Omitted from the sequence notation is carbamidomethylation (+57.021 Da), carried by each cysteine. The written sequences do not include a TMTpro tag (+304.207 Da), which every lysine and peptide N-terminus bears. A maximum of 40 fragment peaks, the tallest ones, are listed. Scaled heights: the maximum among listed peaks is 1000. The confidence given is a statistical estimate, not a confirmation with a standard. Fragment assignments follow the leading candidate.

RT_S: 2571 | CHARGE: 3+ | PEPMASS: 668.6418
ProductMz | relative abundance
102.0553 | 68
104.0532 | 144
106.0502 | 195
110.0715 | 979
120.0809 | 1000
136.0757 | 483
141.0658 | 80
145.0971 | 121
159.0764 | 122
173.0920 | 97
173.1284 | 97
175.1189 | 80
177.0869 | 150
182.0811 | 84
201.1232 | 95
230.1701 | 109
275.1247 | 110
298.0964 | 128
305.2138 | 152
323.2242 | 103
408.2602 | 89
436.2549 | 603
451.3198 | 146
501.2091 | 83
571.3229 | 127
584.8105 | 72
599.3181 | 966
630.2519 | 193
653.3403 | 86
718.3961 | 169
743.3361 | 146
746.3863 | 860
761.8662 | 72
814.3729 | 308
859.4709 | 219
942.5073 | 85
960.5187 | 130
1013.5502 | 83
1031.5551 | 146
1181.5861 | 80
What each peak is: {"y1": 106.0502, "y2": 177.0869, "b1": 436.2549, "b2": 599.3181, "b3": 746.3863, "b4": 859.4709, "b5": 960.5187, "b6": 1031.5551, "b7^2": 584.8105, "b8^2": 653.3403, "b10^2": 761.8662, "y2-H2O": 159.0764, "b5-H2O": 942.5073, "b6-H2O": 1013.5502, "a1": 408.2602, "a2": 571.3229, "a3": 718.3961, "int(TA-CO)": 145.0971, "int(TA)": 173.0920, "int(HH)": 275.1247, "int(HC)": 298.0964, "imm M": 104.0532, "imm H": 110.0715, "imm F": 120.0809, "imm Y": 136.0757, "cleaved tag": 305.2138}
Candidates, best first:
- MYFLTAHHCGM[Oxidation]GTAS: secure
Modified residues: oxidation on M11
Elemental formula: C80[13C]7H131N21[15N]2O25S3
Theoretical neutral mass: 2002.9024 Da
Precursor mass error: +0.6 ppm
Matched intensity: 82%
Bonds covered: 11 of 14
Peptide ends: one end was not made by the enzyme
Residues whose order the peaks leave open: C9-G10, M11-T13

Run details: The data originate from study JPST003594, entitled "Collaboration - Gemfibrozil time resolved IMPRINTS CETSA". Species: Homo sapiens. Time-resolved IMPRINTS-CETSA (thermal shift proteomics) study of PC3 prostate cancer cells treated with 1 mM gemfibrozil, to find proteins whose thermal stability changes over time after treatment. DMSO control and four treatment times (30 min, 2 h, 6 h, 12 h) in three biological replicates were TMT16-multiplexed per heating temperature and fractionated before LC-MS. The sample: strain: PC3; fraction: 18. The peptides result from digestion with trypsin. The spectra come from Q Exactive, and fragmentation was by HCD.